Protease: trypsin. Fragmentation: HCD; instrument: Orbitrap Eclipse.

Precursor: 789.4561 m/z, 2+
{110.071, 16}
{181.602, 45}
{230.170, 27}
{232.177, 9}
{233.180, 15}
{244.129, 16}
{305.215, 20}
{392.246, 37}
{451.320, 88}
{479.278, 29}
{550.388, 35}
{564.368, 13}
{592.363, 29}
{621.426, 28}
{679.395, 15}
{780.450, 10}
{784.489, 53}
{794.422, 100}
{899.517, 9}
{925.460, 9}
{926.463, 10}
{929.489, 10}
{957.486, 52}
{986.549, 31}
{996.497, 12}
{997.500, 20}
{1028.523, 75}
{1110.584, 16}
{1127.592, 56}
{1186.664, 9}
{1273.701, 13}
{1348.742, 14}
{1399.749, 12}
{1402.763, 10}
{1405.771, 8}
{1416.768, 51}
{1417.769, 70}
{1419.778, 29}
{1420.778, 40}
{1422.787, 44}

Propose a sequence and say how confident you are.
(tmtpro)-SSISDYAVK(tmtpro) (0.99)

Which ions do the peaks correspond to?
305.215	cleaved tag
392.246	b1+
451.320	y1+
479.278	b2+
550.388	y2+
564.368	a3+
592.363	b3+
621.426	y3+
679.395	b4+
780.450	precursor-H2O++
784.489	y4+
794.422	b5+
899.517	y5+
929.489	a6+
957.486	b6+
986.549	y6+
1028.523	b7+
1127.592	b8+
1186.664	y8+

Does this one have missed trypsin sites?
None.